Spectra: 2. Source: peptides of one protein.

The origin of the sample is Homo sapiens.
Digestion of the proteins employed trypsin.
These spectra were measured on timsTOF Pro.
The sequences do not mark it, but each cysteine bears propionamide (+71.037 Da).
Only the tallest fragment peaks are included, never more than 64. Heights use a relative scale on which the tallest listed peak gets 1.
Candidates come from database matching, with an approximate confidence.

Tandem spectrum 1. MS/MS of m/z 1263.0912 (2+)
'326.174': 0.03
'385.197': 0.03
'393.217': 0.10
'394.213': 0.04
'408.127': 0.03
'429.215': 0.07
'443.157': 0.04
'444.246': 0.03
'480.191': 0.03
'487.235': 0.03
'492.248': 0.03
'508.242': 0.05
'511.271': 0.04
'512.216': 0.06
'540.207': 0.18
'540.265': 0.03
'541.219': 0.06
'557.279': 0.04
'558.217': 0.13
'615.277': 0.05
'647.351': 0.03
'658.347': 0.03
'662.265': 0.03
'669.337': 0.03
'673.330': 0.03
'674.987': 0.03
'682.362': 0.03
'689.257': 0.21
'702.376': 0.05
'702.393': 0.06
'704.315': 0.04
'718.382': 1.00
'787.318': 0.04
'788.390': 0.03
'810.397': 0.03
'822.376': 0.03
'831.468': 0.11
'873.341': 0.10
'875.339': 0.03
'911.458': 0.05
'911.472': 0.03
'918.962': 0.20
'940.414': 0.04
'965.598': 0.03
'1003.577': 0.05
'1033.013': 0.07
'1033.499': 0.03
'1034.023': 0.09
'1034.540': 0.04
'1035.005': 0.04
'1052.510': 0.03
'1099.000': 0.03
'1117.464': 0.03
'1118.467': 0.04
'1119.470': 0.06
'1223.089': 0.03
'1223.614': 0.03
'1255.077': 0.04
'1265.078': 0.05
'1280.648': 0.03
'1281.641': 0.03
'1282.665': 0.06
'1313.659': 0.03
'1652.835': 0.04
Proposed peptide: (-17.03)-QFDSPMPSPFQGGSFTLPLDVM(+15.99)K (very high, 99%)
Explained peaks:
m/z 393.217: y3
m/z 508.242: y4
m/z 718.382: y6
m/z 831.468: y7
m/z 1223.614: y11
m/z 1280.648: y12
m/z 1652.835: y15
m/z 918.962: y17²⁺
m/z 1033.013: y19²⁺
m/z 558.217: b5
m/z 689.257: b6
m/z 873.341: b8
m/z 1117.464: b10
m/z 444.246: y4-CH4SO
m/z 443.157: b4-H2O
m/z 540.207: b5-H2O
m/z 429.215: int. PSPF
m/z 1118.467: b10 13C
m/z 1281.641: y12 13C

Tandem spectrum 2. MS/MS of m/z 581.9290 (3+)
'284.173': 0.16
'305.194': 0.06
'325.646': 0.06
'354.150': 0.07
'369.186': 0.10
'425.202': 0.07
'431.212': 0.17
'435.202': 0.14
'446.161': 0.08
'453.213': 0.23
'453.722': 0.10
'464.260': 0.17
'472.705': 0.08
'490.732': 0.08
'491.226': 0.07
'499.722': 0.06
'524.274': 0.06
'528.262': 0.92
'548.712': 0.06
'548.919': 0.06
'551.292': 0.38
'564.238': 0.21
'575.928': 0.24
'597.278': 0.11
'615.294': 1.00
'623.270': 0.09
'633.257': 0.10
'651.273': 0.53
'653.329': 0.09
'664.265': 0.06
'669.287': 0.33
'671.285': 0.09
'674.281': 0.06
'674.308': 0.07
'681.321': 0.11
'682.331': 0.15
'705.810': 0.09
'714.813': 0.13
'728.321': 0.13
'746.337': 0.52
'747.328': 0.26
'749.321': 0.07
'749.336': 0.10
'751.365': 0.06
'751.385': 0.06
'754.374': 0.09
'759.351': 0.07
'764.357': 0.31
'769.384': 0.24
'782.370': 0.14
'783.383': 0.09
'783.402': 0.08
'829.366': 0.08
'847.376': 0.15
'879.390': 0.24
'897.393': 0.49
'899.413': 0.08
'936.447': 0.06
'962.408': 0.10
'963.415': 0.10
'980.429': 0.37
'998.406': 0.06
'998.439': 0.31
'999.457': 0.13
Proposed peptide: ESVHESIDTMSPM(+15.99)HK (very high, 99%)
Explained peaks:
m/z 284.173: y2
m/z 431.212: y3
m/z 528.262: y4
m/z 615.294: y5
m/z 746.337: y6
m/z 847.376: y7
m/z 962.408: y8
m/z 714.813: y12²⁺
m/z 764.357: y13²⁺
m/z 453.213: b4
m/z 669.287: b6
m/z 782.370: b7
m/z 897.393: b8
m/z 998.439: b9
m/z 499.722: b9²⁺
m/z 464.260: y4-CH4SO
m/z 551.292: y5-CH4SO
m/z 597.278: y5-H2O
m/z 682.331: y6-CH4SO
m/z 728.321: y6-H2O
m/z 783.383: y7-CH4SO
m/z 829.366: y7-H2O
m/z 472.705: y8-H2O²⁺
m/z 705.810: y12-H2O²⁺
m/z 435.202: b4-H2O
m/z 564.238: b5-H2O
m/z 651.273: b6-H2O
m/z 879.390: b8-H2O
m/z 980.429: b9-H2O
m/z 754.374: a7
m/z 575.928: prec-H2O³⁺
m/z 963.415: y8 13C

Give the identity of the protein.
Microtubule-associated protein 2 (MAP2, P11137).